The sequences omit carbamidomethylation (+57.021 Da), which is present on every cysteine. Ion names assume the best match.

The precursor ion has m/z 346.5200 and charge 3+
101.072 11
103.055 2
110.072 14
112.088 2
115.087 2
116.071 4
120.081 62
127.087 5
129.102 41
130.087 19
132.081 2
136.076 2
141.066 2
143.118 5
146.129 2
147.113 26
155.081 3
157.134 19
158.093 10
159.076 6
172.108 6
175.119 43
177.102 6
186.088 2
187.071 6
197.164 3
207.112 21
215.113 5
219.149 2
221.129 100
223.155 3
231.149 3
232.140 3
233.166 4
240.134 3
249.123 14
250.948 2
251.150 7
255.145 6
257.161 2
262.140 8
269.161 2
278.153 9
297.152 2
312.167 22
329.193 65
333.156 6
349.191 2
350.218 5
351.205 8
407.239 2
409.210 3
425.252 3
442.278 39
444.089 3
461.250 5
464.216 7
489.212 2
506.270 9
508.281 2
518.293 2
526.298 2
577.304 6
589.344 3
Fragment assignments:
y1 147.113
y2 278.153
y3 349.191
y4 464.216
y5 577.304
b2 257.161
b4 461.250
y1-H2O 129.102
y1-NH3 130.087
b2-NH3 240.134
b3-NH3 297.152
int QGF 333.156
imm(Q) 101.072
imm(F) 120.081
Potential peptides:
#1 KQGFIDAMK | near certain
Modified residues: none
Theoretical neutral mass: 1036.5376 Da
Precursor error: +0.6 ppm
Observed mass: 1036.538 Da

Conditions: Recorded for this sample: material: cell pellet. The proteins had been digested by trypsin. Which instrument? Q Exactive.